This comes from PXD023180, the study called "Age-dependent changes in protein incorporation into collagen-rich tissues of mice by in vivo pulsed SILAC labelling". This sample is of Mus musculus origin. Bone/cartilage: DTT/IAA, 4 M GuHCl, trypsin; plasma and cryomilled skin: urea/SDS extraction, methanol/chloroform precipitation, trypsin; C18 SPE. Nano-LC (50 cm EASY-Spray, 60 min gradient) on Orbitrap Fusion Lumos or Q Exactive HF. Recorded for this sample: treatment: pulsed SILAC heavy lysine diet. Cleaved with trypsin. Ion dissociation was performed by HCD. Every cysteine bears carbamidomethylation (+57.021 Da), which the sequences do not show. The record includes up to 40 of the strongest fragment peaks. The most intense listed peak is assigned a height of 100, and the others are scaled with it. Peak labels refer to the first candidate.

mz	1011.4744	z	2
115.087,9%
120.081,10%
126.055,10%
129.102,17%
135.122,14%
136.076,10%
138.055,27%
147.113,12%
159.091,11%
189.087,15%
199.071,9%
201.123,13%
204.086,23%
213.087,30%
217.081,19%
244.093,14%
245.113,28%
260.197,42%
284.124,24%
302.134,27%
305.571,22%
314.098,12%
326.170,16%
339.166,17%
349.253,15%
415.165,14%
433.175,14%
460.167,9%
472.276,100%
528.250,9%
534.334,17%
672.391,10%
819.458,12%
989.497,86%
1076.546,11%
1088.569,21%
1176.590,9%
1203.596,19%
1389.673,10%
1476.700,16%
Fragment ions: 349.25 = y3 +PVK(+6), 534.33 = y6 +GGA, 989.50 = y10, 1088.57 = y11 +V, 1203.60 = y12 +D, 1389.67 = y13 +W, 1476.70 = y14 +S, 302.13 = b3 +ETA, 433.18 = b4 +M, 135.12 = y1-H2O, 213.09 = b2-H2O, 284.12 = b3-H2O, 415.17 = b4-H2O, 528.25 = b5-H2O, 326.17 = internal VPE, 159.09 = imm(W)
Potential peptides:
1. ETAMLSWDVPENDGGAPVK(+6) (confidence 90%)
Mods: a heavy SILAC label on K19; Molecular formula: C81[13C]6H134N22O31S; Calculated mass: 2020.9507 Da; Mass error: -8.2 ppm; Bond coverage: 9 of 18; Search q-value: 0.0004; Species: Mus musculus